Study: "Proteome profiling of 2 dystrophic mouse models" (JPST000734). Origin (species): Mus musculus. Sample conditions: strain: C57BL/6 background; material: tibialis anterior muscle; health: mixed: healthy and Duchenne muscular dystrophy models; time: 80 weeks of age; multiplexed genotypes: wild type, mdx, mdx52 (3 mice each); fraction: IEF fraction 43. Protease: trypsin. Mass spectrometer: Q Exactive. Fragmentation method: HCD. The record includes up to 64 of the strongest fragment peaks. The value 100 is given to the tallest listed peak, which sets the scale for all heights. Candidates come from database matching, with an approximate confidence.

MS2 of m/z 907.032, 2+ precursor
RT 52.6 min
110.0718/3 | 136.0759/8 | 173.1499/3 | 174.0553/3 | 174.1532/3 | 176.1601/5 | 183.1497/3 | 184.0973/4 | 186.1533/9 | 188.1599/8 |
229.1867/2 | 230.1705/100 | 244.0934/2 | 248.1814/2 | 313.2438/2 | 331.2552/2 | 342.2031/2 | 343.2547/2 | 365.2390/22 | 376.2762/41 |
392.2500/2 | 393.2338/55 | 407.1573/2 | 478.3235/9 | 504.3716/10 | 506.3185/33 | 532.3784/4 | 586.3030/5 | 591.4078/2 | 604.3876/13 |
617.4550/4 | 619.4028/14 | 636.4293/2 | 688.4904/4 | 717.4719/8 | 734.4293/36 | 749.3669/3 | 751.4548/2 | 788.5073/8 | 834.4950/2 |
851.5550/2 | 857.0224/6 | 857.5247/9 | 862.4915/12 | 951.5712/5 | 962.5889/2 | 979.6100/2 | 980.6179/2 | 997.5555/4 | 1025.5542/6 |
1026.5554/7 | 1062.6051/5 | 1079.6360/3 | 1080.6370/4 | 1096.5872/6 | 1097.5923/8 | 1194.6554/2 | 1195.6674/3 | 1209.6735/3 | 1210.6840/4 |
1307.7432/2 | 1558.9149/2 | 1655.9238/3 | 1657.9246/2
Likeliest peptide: (+229.16)-YLLDQYALK(+100.02)K(+229.16) (90%)
Elemental formula: C80[13C]8H139N15[15N]2O23
Intensity explained: 78%
Protein: Myomesin 2 (Myom2, Q14BI5)
Organism: Mus musculus
Order not fixed by the main ion series: none
Ions assigned: 376.2762 is y1, 604.3876 is y2, 717.4719 is y3, 788.5073 is y4, 951.5712 is y5, 1079.6360 is y6, 1194.6554 is y7, 1307.7432 is y8, 393.2338 is b1, 506.3185 is b2, 619.4028 is b3, 734.4293 is b4, 862.4915 is b5, 1025.5542 is b6, 1096.5872 is b7, 1209.6735 is b8, 1062.6051 is y6-NH3, 365.2390 is a1, 478.3235 is a2, 591.4078 is a3, 834.4950 is a5, 997.5555 is a6, 244.0934 is int(DQ), 342.2031 is int(LK(+100.02)), 407.1573 is int(DQY), 136.0759 is immonium Y, 230.1705 is whole tag, 1026.5554 is b6 iso1, 1080.6370 is y6 iso1, 1097.5923 is b7 iso1, 1210.6840 is b8 iso1